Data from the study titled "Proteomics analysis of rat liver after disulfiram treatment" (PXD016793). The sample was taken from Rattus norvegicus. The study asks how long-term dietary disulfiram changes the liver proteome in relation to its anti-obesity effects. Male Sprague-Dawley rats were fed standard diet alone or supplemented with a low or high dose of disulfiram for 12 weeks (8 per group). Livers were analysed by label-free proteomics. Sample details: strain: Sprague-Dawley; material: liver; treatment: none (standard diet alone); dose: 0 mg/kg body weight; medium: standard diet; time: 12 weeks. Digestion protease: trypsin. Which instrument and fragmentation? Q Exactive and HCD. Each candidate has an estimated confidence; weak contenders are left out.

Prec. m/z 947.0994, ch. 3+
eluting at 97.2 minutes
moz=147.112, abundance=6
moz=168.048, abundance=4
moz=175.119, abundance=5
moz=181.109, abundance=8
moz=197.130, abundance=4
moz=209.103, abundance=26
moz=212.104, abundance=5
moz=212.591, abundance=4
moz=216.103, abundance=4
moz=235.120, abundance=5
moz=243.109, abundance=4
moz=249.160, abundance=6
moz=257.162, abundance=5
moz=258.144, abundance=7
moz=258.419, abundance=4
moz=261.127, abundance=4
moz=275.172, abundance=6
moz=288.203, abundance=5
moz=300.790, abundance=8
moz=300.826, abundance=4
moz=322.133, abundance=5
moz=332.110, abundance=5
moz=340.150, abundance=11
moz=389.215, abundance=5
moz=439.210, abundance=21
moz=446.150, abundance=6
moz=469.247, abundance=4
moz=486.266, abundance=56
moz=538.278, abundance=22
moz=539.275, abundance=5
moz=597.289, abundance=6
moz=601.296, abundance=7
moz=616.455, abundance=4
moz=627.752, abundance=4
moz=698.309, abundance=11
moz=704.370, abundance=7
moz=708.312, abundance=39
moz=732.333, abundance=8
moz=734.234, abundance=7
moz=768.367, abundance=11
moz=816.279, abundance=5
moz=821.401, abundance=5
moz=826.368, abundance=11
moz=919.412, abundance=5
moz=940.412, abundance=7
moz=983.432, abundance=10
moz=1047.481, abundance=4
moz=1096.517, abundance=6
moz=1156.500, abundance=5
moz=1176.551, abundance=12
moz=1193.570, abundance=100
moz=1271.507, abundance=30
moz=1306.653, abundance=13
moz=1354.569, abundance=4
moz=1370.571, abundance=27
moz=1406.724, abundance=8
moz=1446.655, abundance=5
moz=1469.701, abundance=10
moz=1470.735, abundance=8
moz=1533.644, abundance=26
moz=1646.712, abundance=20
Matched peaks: {"147.11": "y1", "181.11": "a2", "209.10": "b2", "212.10": "int. PN", "235.12": "y4-NH3++", "243.11": "int. QN", "257.16": "y2-H2O", "258.14": "y2-NH3", "275.17": "y2", "322.13": "b3-H2O", "332.11": "int. TDD", "389.22": "y3", "439.21": "b4", "446.15": "int. NTDD", "469.25": "y4-NH3", "486.27": "y4", "538.28": "b5", "597.29": "y10++", "601.30": "y5", "627.75": "b11-NH3++", "698.31": "b6", "708.31": "int. PLNHMD", "732.33": "y6", "826.37": "b7", "940.41": "b8", "983.43": "y8", "1096.52": "y9", "1156.50": "b10", "1176.55": "y10-NH3", "1193.57": "y10", "1271.51": "b11", "1306.65": "y11", "1370.57": "b12", "1469.70": "y12", "1533.64": "b13", "1646.71": "b14"}
Call: HAMVVC[+57.0215]QNTDDVYIPLNHMDPNQK
Certainty: 90%
Cleavages seen: 19 of 23
Organism: Rattus norvegicus
Order not shown by the fragments: H1-A2, M3-V4, T9-D10, N17-H18